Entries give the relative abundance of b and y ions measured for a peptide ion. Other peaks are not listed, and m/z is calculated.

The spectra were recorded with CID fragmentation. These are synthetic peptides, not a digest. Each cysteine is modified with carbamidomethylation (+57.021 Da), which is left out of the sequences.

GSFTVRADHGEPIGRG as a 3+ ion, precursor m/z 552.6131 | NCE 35
250.153 7 y5²⁺
289.162 3 y3
324.677 2 b6²⁺
393.177 2 b4
402.246 5 y4
411.714 16 y8²⁺
469.228 2 y9²⁺
486.238 20 b9²⁺
492.245 3 b5
499.299 100 y5
504.746 26 y10²⁺
514.749 35 b10²⁺
579.270 54 b11²⁺
582.797 5 y11²⁺
627.797 2 b12²⁺
628.341 11 y6
632.331 13 y12²⁺
648.346 2 b6
682.855 34 y13²⁺
684.339 8 b13²⁺
685.363 31 y7
719.383 2 b7
756.389 19 y14²⁺
822.422 4 y8
834.410 11 b8
971.469 2 b9
1157.533 2 b11

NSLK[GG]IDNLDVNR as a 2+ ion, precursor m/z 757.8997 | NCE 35
289.162 14 y2
315.166 11 b3
365.696 1 y6²⁺
388.230 23 y3
423.209 1 y7²⁺
479.751 1 y8²⁺
503.257 37 y4
506.775 3 b8²⁺
557.304 22 b4
564.288 1 b9²⁺
600.820 33 y9²⁺
613.822 3 b10²⁺
616.341 18 y5
657.362 34 y10²⁺
670.388 31 b5
700.878 80 y11²⁺
730.384 47 y6
785.415 15 b6
845.411 79 y7
899.458 12 b7
958.495 100 y8
1012.542 14 b8
1127.569 12 b9
1200.633 27 y9
1226.638 11 b10
1313.717 2 y10
1340.680 7 b11

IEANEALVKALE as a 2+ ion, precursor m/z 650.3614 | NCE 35
243.134 14 b2
261.145 17 y2
314.171 7 b3
332.182 7 y3
428.214 5 b4
460.277 100 y4
484.774 2 b9²⁺
520.293 42 b10²⁺
529.298 6 y10²⁺
557.257 14 b5
559.345 37 y5
576.835 43 b11²⁺
593.819 3 y11²⁺
628.294 23 b6
672.429 24 y6
741.378 12 b7
743.466 29 y7
840.446 42 b8
872.509 8 y8
968.541 13 b9
986.552 9 y9
1039.578 47 b10
1057.589 28 y10
1152.662 23 b11
1186.631 2 y11

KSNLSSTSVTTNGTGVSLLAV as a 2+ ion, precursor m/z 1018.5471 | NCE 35
302.207 2 y3
415.292 4 y4
443.261 6 b4
502.324 6 y5
503.264 3 b10²⁺
530.293 11 b5
553.788 4 b11²⁺
601.392 5 y6
610.810 8 b12²⁺
617.325 7 b6
639.320 2 b13²⁺
658.413 7 y7
689.844 6 b14²⁺
718.373 18 b7
759.461 12 y8
767.889 9 b16²⁺
805.405 20 b8
811.405 6 b17²⁺
816.483 16 y9
867.947 14 b18²⁺
904.473 96 b9
924.489 100 b19²⁺
930.525 19 y10
960.008 96 b20²⁺
1005.521 22 b10
1031.573 6 y11
1106.569 21 b11
1132.621 49 y12
1220.612 29 b12
1231.689 8 y13
1277.633 8 b13
1318.721 9 y14
1378.681 19 b14
1419.769 3 y15
1435.702 4 b15
1506.801 5 y16
1534.771 40 b16
1593.833 5 y17
1621.803 12 b17
1706.917 1 y18
1734.887 9 b18
1820.960 1 y19

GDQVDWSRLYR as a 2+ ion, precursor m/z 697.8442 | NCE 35
301.114 2 b3
338.182 2 y2
440.743 57 y6²⁺
451.266 3 y3
498.257 3 y7²⁺
515.210 1 b5
547.791 1 y8²⁺
611.820 100 y9²⁺
669.333 1 y10²⁺
880.479 4 y6
944.422 2 b8
1057.506 2 b9
1220.569 6 b10

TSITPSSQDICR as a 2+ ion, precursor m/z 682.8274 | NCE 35
302.171 4 b3
335.150 3 y2
403.219 23 b4
448.234 3 y3
481.722 35 y8²⁺
532.245 25 y9²⁺
563.261 5 y4
588.788 9 y10²⁺
632.304 2 y11²⁺
691.319 3 y5
778.351 5 y6
865.383 5 y7
917.421 1 b9
962.436 100 y8
1030.505 1 b10
1063.484 20 y9
1176.568 2 y10
1190.536 1 b11

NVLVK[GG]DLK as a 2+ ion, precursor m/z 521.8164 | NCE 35
214.119 34 b2
260.197 26 y2
309.184 2 y4²⁺
327.203 47 b3
358.719 5 y5²⁺
375.224 24 y3
392.222 15 b6²⁺
415.261 16 y6²⁺
426.271 49 b4
448.764 14 b7²⁺
464.795 57 y7²⁺
617.362 62 y4
668.409 23 b5
716.430 100 y5
783.436 21 b6
829.514 63 y6
896.520 32 b7
928.583 8 y7

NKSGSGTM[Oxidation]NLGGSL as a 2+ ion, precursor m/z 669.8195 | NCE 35
219.134 10 y2
243.145 16 b2
276.155 6 y3
316.654 9 b7²⁺
330.177 10 b3
333.177 14 y4
387.199 13 b4
390.171 3 b8²⁺
446.261 17 y5
447.193 6 b9²⁺
474.231 19 b5
503.735 11 b10²⁺
531.252 11 b6
532.245 13 b11²⁺
560.304 36 y6
604.272 87 b13²⁺
612.798 47 y13²⁺
632.300 33 b7
707.339 19 y7
779.335 41 b8
808.387 14 y8
865.408 24 y9
893.378 29 b9
952.440 21 y10
1006.462 100 b10
1009.462 24 y11
1063.484 30 b11
1096.494 84 y12
1120.505 20 b12
1207.537 3 b13